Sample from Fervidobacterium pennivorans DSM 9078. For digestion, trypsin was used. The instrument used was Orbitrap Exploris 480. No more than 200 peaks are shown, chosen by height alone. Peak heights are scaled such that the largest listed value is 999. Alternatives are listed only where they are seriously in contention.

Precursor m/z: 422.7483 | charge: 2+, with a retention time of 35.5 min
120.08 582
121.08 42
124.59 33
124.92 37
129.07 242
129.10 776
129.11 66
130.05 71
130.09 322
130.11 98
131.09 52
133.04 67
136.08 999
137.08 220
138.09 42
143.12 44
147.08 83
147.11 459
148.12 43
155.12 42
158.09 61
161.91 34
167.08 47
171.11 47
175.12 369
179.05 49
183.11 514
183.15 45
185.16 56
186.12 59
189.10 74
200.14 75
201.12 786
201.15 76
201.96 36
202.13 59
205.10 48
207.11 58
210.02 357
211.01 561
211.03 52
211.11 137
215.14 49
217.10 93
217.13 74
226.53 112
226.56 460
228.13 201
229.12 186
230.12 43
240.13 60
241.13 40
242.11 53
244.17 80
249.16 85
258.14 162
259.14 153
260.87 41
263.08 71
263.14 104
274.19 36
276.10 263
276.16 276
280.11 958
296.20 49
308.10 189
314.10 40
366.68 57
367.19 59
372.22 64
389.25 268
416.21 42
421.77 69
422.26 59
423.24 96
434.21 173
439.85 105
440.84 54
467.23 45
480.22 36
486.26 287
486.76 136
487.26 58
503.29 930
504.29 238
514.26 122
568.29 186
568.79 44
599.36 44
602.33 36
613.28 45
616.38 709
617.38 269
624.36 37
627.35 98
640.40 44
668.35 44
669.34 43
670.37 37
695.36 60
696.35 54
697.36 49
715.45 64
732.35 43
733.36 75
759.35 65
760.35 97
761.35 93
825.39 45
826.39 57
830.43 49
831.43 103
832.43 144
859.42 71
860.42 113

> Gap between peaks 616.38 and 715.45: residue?
The two peaks differ by 99.07; this matches valine (V), residue mass 99.07.

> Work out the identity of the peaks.
y1 175.12; y2 276.16; y3 389.25; y4 503.29; y5 616.38; y6 715.45; b2 229.12; b6 670.37; y1-NH3 158.09; y2-NH3 259.14; y3-NH3 372.22; y4-NH3 486.26; b2-H2O 211.11; a2 201.12; immonium R 129.11; a2 isotope 202.13; b2 isotope 230.12; y4 isotope 504.29; y5 isotope 617.38

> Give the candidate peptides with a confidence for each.
1. EVINITR | 99%

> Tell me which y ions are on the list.
y1, y2, y3, y4, y5 and y6.